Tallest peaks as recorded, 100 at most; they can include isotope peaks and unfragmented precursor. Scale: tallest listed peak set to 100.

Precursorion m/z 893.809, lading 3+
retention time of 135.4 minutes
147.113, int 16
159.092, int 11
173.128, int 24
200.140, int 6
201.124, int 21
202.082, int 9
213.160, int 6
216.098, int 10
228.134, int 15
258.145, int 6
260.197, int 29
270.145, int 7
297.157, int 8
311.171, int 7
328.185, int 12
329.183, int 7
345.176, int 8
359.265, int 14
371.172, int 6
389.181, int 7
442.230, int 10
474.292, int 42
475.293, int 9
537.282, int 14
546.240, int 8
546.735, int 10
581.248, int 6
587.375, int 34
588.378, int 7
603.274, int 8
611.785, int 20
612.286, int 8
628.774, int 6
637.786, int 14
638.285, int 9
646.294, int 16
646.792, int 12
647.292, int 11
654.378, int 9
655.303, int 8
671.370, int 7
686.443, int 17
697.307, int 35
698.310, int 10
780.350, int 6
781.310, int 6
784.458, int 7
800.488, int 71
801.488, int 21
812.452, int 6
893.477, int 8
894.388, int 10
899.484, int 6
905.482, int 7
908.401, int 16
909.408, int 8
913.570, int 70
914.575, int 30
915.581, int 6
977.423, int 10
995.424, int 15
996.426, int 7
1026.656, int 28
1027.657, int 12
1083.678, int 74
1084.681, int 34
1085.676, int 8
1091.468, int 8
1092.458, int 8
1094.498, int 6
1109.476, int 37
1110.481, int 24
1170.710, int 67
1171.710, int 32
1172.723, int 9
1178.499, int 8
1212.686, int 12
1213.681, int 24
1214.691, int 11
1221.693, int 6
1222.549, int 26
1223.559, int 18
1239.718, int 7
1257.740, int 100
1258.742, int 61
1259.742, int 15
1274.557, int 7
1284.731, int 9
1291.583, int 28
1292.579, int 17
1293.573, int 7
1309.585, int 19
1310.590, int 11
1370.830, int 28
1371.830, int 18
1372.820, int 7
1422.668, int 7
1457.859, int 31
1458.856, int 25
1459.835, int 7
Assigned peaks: 147.11 y1 +K, 260.20 y2 +L, 359.27 y3 +V, 474.29 y4 +D, 587.38 y5 +L, 686.44 y6 +V, 800.49 y7 +N, 913.57 y8 +L, 1026.66 y9 +L, 1083.68 y10 +G, 1170.71 y11 +S, 1257.74 y12 +S, 1370.83 y13 +L, 1457.86 y14 +S, 216.10 b3 +GAS, 329.18 b4 +I, 537.28 b6 +AH, 697.31 b7 +C[+57.0215], 908.40 b9 +PN, 995.42 b10 +S, 1109.48 b11 +N, 1222.55 b12 +L, 611.79 b12(2+), 1309.59 b13 +S, 655.30 b13(2+), 1422.67 b14 +L, 1239.72 y12-18, 311.17 b4-18, 977.42 b10-18, 1091.47 b11-18, 1092.46 b11-17, 546.24 b11-18(2+), 546.74 b11-17(2+), 603.27 b12-17(2+), 1291.58 b13-18, 646.29 b13-18(2+), 173.13 SI-28 internal, 200.14 NL-28 internal, 201.12 SI internal, 202.08 NS internal, 213.16 VL internal, 228.13 NL internal, 258.15 SGL internal, 328.19 VLD internal, 345.18 LSSG internal, 442.23 NVLD internal, 475.29 y4+i, 588.38 y5+i, 612.29 b12(2+)+i, 646.79 b13-18(2+)+i, 647.29 b13-18(2+)+2i, 698.31 b7+i, 801.49 y7+i, 909.41 b9+i, 914.58 y8+i, 915.58 y8+2i, 996.43 b10+i, 1027.66 y9+i, 1084.68 y10+i, 1085.68 y10+2i, 1110.48 b11+i, 1171.71 y11+i, 1172.72 y11+2i, 1223.56 b12+i, 1258.74 y12+i, 1259.74 y12+2i, 1292.58 b13-18+i, 1293.57 b13-18+2i, 1310.59 b13+i, 1371.83 y13+i, 1458.86 y14+i
Hits:
* GASIAHC[+57.0215]PNSNLSLSSGLLNVLDVLK, probability 99%
Modified residues: carbamidomethylation on C7; Chemical formula: C115H195N33O38S; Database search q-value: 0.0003; Source protein: Guanine deaminase (Gda, Q9WTT6); Protein positions: 295-320; Precursor neutral mass: 2678.405 Da; Residues the ladder does not order: G1-S3, A5-H6, P8-N9

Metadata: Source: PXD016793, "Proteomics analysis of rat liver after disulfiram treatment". The analysed material came from Rattus norvegicus. Conditions of this sample: strain: Sprague-Dawley; material: liver; treatment: none (standard diet alone); dose: 0 mg/kg body weight; medium: standard diet; time: 12 weeks. Protease for the digest: trypsin. MS2 spectra: HCD, acquired on Q Exactive.